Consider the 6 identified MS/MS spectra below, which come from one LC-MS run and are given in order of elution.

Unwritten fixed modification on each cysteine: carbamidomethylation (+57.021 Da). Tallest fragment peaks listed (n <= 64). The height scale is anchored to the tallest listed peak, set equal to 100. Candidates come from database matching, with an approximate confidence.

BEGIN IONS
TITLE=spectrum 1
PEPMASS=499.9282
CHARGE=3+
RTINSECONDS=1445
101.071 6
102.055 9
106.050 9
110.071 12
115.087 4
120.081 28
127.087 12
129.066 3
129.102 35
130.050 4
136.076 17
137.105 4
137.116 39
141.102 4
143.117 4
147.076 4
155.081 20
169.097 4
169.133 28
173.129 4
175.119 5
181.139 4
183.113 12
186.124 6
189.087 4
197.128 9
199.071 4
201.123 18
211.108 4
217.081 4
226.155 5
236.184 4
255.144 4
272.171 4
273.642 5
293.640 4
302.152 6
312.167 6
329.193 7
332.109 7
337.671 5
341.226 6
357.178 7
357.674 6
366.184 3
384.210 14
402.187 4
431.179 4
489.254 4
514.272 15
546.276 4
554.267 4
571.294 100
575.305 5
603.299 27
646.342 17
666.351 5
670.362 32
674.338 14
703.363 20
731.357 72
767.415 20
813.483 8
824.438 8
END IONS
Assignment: RFGQGGAGPVGGQGPR - 0.99
Molecular formula: C63H100N24O19
Ions assigned:
Imm-Q 101.071
Imm-F 120.081
internal GP-CO 127.087
internal GA 129.066
internal GP 155.081
internal PV-CO 169.133
y1 175.119
internal PV 197.128
y2-NH3 255.144
y2 272.171
b5(2+) 273.642
b6-NH3(2+) 293.640
b6(2+) 302.152
y3-NH3 312.167
y3 329.193
b7(2+) 337.671
b8-H2O(2+) 357.178
b8(2+) 366.184
y8(2+) 384.210
b4 489.254
y5 514.272
b5 546.276
y6-NH3 554.267
y6 571.294
a6 575.305
b6 603.299
a7 646.342
y7 670.362
b7 674.338
a8 703.363
b8 731.357
y8 767.415
y9 824.438

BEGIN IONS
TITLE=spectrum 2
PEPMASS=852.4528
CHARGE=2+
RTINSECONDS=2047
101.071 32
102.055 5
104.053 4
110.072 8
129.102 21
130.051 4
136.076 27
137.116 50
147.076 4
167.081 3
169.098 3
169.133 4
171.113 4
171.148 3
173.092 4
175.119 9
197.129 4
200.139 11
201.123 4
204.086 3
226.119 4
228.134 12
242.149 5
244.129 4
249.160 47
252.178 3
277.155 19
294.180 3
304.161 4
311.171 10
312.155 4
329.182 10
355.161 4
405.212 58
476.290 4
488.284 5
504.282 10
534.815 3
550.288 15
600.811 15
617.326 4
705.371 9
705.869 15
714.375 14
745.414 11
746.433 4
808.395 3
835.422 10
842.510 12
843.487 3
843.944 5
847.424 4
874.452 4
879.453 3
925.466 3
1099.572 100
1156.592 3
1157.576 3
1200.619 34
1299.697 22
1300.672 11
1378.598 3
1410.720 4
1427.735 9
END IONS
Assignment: YIQVTPQEKEAIER - 0.99
Molecular formula: C75H122N20O25
Ions assigned:
Imm-Q 101.071
Imm-E 102.055
Imm-Y 136.076
y1 175.119
internal QV-CO 200.139
internal VT 201.123
internal PQ 226.119
internal QV 228.134
internal IQ 242.149
a2 249.160
b2 277.155
y2 304.161
internal QVT-H2O 311.171
internal QVT 329.182
internal PQE 355.161
b3 405.212
y4 488.284
b4 504.282
y9(2+) 550.288
y10(2+) 600.811
y5 617.326
y12-H2O(2+) 705.371
y12-NH3(2+) 705.869
y12(2+) 714.375
y6 745.414
p-NH3(2+) 843.944
y7 874.452
y9 1099.572
y10 1200.619
y11 1299.697
y12-NH3 1410.720
y12 1427.735

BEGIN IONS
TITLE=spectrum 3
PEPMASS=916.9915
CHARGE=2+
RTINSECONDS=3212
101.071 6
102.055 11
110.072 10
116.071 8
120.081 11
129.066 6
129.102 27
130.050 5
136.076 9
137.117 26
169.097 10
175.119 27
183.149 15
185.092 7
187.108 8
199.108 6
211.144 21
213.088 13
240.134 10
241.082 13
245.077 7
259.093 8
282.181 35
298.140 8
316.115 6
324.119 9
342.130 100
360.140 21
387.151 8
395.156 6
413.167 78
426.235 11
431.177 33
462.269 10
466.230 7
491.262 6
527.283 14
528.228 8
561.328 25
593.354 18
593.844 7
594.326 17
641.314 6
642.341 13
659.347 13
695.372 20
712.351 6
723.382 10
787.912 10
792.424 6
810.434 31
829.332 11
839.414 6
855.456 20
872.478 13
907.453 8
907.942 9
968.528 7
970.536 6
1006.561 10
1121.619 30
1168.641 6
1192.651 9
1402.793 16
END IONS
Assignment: (ac)-SETAPLAPTIPAPAEKTP - 0.99
Molecular formula: C82H133N19O28
Ions assigned:
a1 102.055
y1 116.071
b1 130.050
internal AP 169.097
internal PL-CO 183.149
y2-H2O 199.108
internal PL 211.144
internal APA 240.134
b2-H2O 241.082
b2 259.093
internal APL 282.181
internal PAE 298.140
b3-H2O 342.130
b3 360.140
b4-H2O 413.167
internal PAEK 426.235
b4 431.177
y9(2+) 462.269
internal PAPAE 466.230
y5-H2O 527.283
b5 528.228
internal PAPAEK 594.326
b6 641.314
y6 642.341
y7-H2O 695.372
b7 712.351
y8-H2O 792.424
y8 810.434
y10-H2O 1006.561
y11 1121.619
y12 1192.651
y14 1402.793

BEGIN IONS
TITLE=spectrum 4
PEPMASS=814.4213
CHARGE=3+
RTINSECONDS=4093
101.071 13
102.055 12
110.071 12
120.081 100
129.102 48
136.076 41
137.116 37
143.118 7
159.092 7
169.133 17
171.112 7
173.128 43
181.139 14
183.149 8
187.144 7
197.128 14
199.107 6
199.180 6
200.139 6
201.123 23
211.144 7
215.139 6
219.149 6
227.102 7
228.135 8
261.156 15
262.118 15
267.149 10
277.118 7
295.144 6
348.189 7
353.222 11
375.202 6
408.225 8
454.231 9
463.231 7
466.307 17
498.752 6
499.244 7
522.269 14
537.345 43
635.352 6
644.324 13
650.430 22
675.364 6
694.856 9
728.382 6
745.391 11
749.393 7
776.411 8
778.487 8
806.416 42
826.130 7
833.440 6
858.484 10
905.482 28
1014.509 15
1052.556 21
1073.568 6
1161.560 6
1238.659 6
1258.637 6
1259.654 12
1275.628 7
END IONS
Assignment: KVEGTEPTTAFNLFVGNLNFNK as its M+1 isotope - 0.90
Molecular formula: C111H170N28O34
Ions assigned:
Imm-E 102.055
Imm-F 120.081
y1-H2O 129.102
b4-NH3(2+) 199.107
b2-NH3 211.144
y2 261.156
y6(2+) 375.202
y3 408.225
b9-H2O(2+) 463.231
b10-H2O(2+) 498.752
b10-NH3(2+) 499.244
y4 522.269
y5 635.352
b6 644.324
b13(2+) 694.856
y6 749.393
y7 806.416
y8 905.482
b10 1014.509
y9 1052.556
b12 1275.628

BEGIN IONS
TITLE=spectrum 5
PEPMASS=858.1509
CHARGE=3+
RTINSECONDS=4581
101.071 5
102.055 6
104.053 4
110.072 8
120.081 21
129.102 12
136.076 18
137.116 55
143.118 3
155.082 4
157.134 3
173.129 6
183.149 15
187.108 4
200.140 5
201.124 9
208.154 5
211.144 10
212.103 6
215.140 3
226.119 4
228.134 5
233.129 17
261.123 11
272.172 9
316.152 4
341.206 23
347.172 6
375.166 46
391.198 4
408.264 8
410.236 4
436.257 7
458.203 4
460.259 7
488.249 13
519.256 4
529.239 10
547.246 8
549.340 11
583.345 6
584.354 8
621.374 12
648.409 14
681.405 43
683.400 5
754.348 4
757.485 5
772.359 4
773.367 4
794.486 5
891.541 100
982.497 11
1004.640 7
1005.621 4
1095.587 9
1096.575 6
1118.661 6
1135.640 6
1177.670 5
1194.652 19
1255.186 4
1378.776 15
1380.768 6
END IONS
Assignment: TGPYGAPAGPLIVPYNLPLPGGVVPR - 0.90
Molecular formula: C122H190N30O31
Ions assigned:
Imm-Y 136.076
internal GP 155.082
internal PL-CO 183.149
internal PL 211.144
internal PGG 212.103
internal GAP 226.119
a3 228.134
internal PY-CO 233.129
internal PY 261.123
y2 272.172
y7(2+) 341.206
internal PYN 375.166
internal YNL 391.198
internal PAGPL 436.257
b5-H2O 458.203
internal PYNL 488.249
a6 519.256
b6-H2O 529.239
b6 547.246
internal PAGPLI 549.340
y6 584.354
y7 681.405
b9-H2O 754.348
b9 772.359
y8 794.486
y9 891.541
b11 982.497
y10 1004.640
b12 1095.587
y11 1118.661
b13 1194.652
y13 1378.776

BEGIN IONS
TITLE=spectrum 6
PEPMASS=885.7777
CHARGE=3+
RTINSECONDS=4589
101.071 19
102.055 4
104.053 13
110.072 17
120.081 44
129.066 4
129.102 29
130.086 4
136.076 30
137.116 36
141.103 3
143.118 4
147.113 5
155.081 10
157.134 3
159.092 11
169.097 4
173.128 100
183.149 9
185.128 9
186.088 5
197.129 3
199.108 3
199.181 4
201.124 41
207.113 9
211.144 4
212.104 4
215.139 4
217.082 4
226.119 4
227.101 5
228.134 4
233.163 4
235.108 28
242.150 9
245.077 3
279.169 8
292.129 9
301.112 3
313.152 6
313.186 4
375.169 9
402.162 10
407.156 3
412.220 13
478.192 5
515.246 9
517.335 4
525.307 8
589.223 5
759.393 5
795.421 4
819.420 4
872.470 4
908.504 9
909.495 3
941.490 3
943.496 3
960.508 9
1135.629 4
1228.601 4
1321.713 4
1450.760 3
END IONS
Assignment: TVEDYQAIVDAEWNILYDKLEK - 0.90
Molecular formula: C121H183N27O40
Ions assigned:
Imm-Q 101.071
Imm-E 102.055
y1-H2O 129.102
y1-NH3 130.086
Imm-Y 136.076
y1 147.113
Imm-W 159.092
a2 173.128
b2 201.124
internal QAI 313.186
internal DYQ 407.156
internal DYQA 478.192
y4 517.335
y6 795.421
y7 908.504
y16(2+) 960.508
y9 1135.629
y10 1321.713
y11 1450.760

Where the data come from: Sample from Homo sapiens. Sample details: strain: MCF-7; material: cell lysate; method: SILAC, Q Exactive; silac pair: MCF-7 vs MCF-7 control. Which fragmentation method? HCD.